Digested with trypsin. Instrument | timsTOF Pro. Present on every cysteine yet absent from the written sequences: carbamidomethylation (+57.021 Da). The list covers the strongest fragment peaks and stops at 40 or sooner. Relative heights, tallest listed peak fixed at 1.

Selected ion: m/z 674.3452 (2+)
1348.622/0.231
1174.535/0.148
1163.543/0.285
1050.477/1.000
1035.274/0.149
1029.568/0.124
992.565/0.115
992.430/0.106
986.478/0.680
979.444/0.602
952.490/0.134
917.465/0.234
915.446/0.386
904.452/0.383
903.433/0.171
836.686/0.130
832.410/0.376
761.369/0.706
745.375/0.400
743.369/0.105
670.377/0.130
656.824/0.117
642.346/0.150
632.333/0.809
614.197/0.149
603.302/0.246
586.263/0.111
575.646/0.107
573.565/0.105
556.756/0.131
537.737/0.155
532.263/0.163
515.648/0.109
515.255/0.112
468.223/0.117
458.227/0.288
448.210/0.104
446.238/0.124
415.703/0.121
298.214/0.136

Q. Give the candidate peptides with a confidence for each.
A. ALLAM[Oxidation]AEALDASR (0.99)

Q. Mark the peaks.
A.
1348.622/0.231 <none>
1174.535/0.148 <none>
1163.543/0.285 <y11+>
1050.477/1.000 <y10+>
1035.274/0.149 <none>
1029.568/0.124 <none>
992.565/0.115 <none>
992.430/0.106 <none>
986.478/0.680 <y10-CH4SO+>
979.444/0.602 <y9+>
952.490/0.134 <none>
917.465/0.234 <none>
915.446/0.386 <y9-CH4SO+>
904.452/0.383 <none>
903.433/0.171 <none>
836.686/0.130 <none>
832.410/0.376 <y8+>
761.369/0.706 <y7+>
745.375/0.400 <none>
743.369/0.105 <y7-H2O+>
670.377/0.130 <none>
656.824/0.117 <none>
642.346/0.150 <parent-CH4SO++>
632.333/0.809 <y6+>
614.197/0.149 <none>
603.302/0.246 <none>
586.263/0.111 <none>
575.646/0.107 <none>
573.565/0.105 <none>
556.756/0.131 <none>
537.737/0.155 <none>
532.263/0.163 <none>
515.648/0.109 <none>
515.255/0.112 <none>
468.223/0.117 <none>
458.227/0.288 <none>
448.210/0.104 <y4+>
446.238/0.124 <none>
415.703/0.121 <none>
298.214/0.136 <b3+>

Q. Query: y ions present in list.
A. y4, y6, y7, y8, y9, y10 and y11.

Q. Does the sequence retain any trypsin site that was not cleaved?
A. Zero.